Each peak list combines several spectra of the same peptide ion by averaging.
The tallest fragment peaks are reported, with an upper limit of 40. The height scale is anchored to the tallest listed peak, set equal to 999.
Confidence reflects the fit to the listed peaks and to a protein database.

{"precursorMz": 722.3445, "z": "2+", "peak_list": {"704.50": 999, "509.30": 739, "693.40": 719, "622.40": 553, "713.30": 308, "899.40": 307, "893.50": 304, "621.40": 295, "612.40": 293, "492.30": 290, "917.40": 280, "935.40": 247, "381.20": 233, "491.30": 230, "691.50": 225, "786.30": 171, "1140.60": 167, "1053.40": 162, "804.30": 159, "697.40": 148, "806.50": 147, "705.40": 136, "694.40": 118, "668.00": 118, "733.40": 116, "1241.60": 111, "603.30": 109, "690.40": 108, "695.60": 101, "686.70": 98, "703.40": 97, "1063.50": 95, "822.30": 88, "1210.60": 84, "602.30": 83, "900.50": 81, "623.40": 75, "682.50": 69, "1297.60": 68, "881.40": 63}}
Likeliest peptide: TTTSC(+57.02)SLAIQM(+15.99)SK (confidence 99%)
Modifications: carbamidomethylation on C5 and oxidation on M11 | Molecular formula: C57H102N16O23S2 | Matched intensity: 67% | Bonds covered: 11 of 12 | Order not shown by the fragments: none
Identified fragments: {"381.20": "y3", "509.30": "y4", "622.40": "y5", "693.40": "y6", "806.50": "y7", "893.50": "y8", "1053.40": "y9", "1140.60": "y10", "1241.60": "y11", "621.40": "y11^2", "822.30": "b8", "935.40": "b9", "1063.50": "b10", "1210.60": "b11", "1297.60": "b12", "491.30": "y4-H2O", "492.30": "y4-NH3", "612.40": "y11-H2O^2", "733.40": "b7-H2O", "804.30": "b8-H2O", "917.40": "b9-H2O", "713.30": "precursor-H2O^2", "623.40": "y5 isotope", "694.40": "y6 isotope"}

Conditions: Species sampled: Schizosaccharomyces pombe. The spectra were recorded with CID fragmentation. The fragment scans are low resolution (about ±0.5 m/z).